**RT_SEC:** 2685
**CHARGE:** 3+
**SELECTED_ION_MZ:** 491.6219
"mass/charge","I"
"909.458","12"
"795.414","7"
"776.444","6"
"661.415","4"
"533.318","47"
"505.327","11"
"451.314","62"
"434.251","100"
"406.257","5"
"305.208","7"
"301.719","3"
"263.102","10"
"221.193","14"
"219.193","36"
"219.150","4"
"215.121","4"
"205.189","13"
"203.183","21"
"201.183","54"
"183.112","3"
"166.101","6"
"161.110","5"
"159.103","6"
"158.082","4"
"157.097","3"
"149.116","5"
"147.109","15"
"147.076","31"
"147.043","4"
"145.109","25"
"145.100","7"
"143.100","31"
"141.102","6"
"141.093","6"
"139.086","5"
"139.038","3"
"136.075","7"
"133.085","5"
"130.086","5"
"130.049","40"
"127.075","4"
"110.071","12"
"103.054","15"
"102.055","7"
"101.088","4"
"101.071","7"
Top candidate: (+304.21)-EVFDNLK(+304.21) (0.98)
Mods: an iTRAQ 8-plex tag on the N-terminus and an iTRAQ 8-plex tag on K7
Intensity explained: 38%
Cleavages seen: 5 of 6
Order not fixed by the main ion series: F3-D4
Identified fragments: 451.314 [y1 +K(+304.21)] | 434.251 [b1 +(+304.21)-E] | 533.318 [b2 +V] | 795.414 [b4 +FD] | 909.458 [b5 +N] | 661.415 [y3-NH3] | 776.444 [y4-NH3] | 406.257 [a1] | 505.327 [a2] | 102.055 [immonium E] | 305.208 [cleaved tag]

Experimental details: The biological source of the sample is Drosophila melanogaster. Experimental condition: material: male reproductive system (testis, accessory gland, ejaculatory duct, ejaculatory bulb); extract: TiO2 phosphopeptide enrichment; mixed conditions: Wolbachia wMel-infected and uninfected males, 3 replicates each. Digestion of the proteins employed trypsin. Instrument: Q Exactive HF (fragmentation by HCD).